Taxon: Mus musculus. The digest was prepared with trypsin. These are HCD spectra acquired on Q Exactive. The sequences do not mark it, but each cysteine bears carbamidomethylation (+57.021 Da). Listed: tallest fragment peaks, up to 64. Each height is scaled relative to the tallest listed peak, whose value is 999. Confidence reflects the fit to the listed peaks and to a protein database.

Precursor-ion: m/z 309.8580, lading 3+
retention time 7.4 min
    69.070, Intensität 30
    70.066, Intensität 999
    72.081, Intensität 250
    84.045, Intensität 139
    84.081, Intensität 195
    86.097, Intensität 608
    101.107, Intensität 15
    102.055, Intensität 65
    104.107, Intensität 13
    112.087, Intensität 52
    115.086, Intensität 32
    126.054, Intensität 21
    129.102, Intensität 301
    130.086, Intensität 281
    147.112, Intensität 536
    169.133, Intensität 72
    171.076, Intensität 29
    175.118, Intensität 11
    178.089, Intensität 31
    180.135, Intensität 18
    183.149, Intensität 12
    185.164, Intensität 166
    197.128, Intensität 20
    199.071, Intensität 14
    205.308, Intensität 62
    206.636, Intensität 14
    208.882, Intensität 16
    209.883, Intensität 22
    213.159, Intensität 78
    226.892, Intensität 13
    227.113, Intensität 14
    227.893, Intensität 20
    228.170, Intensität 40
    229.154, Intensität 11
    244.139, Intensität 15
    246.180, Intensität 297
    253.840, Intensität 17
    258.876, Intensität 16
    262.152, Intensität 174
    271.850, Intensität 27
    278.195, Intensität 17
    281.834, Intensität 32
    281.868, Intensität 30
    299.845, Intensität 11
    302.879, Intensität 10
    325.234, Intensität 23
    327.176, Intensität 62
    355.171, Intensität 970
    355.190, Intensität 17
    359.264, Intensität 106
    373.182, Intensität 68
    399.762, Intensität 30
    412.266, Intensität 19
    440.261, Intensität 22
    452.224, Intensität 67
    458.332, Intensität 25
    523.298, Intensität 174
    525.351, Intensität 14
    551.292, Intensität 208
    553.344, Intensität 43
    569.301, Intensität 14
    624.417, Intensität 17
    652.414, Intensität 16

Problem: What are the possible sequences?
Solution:
1. ESRPVIVK, probability 99%

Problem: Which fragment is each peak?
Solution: 147.112 [y1], 246.180 [y2], 359.264 [y3], 180.135 [y3²⁺], 458.332 [y4], 278.195 [y5²⁺], 399.762 [y7²⁺], 373.182 [b3], 569.301 [b5], 129.102 [y1-H2O], 130.086 [y1-NH3], 228.170 [y2-H2O], 229.154 [y2-NH3], 199.071 [b2-H2O], 355.171 [b3-H2O], 178.089 [b3-H2O²⁺], 452.224 [b4-H2O], 551.292 [b5-H2O], 102.055 [a1], 169.133 [internal PV-CO], 185.164 [internal VI-CO], 197.128 [internal PV], 213.159 [internal VI], 244.139 [internal SR], 440.261 [internal SRPV], 70.066 [Imm-P], 72.081 [Imm-V], 84.045 [Imm-E-H2O], 84.081 [Imm-K-NH3], 86.097 [Imm-L/I], 101.107 [Imm-K], 112.087 [Imm-R-NH3]

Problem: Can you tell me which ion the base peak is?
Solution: m/z 70.066 = Imm-P; the immonium ion of proline.

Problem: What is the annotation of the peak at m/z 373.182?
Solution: m/z 373.182 is assigned as b3, that is, the first 3 residues (ESR), charge 1+.

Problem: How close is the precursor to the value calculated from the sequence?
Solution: The calculated m/z equals 309.8589; accordingly, the error equals -3.0 ppm.

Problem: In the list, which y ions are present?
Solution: y1, y2, y3, y4, y5 and y7.